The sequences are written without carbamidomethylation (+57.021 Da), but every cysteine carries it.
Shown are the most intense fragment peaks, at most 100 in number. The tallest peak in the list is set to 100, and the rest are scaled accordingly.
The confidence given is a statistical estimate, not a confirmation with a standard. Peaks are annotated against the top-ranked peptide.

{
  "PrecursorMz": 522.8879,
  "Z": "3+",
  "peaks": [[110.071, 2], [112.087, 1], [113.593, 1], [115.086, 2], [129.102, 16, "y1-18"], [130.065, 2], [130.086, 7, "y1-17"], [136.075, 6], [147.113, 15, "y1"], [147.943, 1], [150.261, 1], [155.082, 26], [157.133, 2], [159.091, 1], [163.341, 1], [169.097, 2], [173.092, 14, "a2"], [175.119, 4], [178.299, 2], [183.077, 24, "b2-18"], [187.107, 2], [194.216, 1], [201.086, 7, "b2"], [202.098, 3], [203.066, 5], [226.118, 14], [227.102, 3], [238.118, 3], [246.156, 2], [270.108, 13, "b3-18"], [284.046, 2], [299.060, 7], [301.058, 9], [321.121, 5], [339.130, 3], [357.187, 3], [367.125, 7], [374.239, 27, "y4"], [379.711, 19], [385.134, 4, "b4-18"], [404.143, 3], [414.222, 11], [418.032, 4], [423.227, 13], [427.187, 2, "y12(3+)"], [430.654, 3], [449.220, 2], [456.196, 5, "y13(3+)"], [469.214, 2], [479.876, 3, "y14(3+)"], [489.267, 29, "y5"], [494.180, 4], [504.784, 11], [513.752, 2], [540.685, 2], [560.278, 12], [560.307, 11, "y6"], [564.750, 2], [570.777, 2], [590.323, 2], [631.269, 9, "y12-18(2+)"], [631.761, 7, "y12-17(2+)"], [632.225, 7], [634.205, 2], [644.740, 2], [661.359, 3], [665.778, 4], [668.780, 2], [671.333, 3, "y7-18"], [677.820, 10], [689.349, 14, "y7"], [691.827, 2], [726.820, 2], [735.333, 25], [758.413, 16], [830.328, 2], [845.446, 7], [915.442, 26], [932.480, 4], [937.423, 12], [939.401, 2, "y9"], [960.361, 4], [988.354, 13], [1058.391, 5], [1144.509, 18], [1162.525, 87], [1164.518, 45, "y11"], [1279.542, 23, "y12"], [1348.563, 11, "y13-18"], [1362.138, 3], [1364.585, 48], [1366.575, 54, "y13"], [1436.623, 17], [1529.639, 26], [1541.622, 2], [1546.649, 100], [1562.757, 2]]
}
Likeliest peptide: EASDPQPEEADGGLK and an aluminium ion in place of three protons (+23.958 Da), position not fixed by the fragments (good)
Neutral mass: 1565.642 Da

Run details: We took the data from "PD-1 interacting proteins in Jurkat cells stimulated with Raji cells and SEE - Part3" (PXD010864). Sample species: Homo sapiens. Sample conditions: strain: Jurkat T cells with Raji B cells; material: cell lysate; extract: Strep-Tactin affinity purification of PD-1 complexes. Peptides were generated by digestion with trypsin. The measurements were made on Orbitrap Fusion Lumos. Where isotope peaks gave a fragment's charge, it was converted to its singly charged m/z.